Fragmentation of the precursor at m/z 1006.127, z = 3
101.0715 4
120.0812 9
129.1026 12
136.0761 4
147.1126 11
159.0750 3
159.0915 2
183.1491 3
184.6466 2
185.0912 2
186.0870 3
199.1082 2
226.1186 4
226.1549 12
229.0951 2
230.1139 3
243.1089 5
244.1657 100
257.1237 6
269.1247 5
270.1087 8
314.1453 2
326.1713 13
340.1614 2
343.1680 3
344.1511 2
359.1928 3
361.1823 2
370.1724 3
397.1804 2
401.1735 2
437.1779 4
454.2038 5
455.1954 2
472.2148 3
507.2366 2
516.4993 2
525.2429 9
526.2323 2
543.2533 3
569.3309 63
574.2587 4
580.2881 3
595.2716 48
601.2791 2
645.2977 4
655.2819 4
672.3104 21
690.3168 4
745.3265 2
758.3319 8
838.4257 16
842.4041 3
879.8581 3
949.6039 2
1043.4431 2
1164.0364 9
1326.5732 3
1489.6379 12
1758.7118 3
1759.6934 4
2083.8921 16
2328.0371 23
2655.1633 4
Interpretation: AGTGGQAFPQC[+57.0215]VFDHWQQYPGDPLDPK, very likely, 90%
Modified residues: carbamidomethylation on C11
Molecular formula: C136H190N36O41S
Bond coverage: 9 of 26
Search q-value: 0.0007
Protein's organism: Trypanosoma brucei
Observed mass: 3015.359 Da
Peaks accounted for: 101.0715 = a2; 120.0812 = F immonium; 129.1026 = y1-H2O; 136.0761 = Y immonium; 147.1126 = y1; 159.0750 = int GT; 159.0915 = W immonium; 186.0870 = int GQ; 226.1186 = int PQ; 226.1549 = y2-H2O; 230.1139 = b3; 243.1089 = int GGQ; 244.1657 = y2; 257.1237 = int QQ; 269.1247 = b4-H2O; 270.1087 = int PGD; 314.1453 = int GGQA; 326.1713 = int DPL; 359.1928 = y3; 454.2038 = b6-H2O; 472.2148 = b6; 525.2429 = b7-H2O; 526.2323 = b7-NH3; 543.2533 = b7; 569.3309 = y5; 595.2716 = int PGDPLD; 672.3104 = b8-H2O; 690.3168 = b8; 838.4257 = y8; 1164.0364 = y19++

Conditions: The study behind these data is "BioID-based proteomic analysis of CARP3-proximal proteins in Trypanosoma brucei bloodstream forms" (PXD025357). The biological source of the sample is Trypanosoma brucei. Conditions of this sample: material: cells; time: bloodstream form. The protease used was trypsin. Instrument: Q Exactive. Where isotope peaks gave a fragment's charge, it was converted to its singly charged m/z.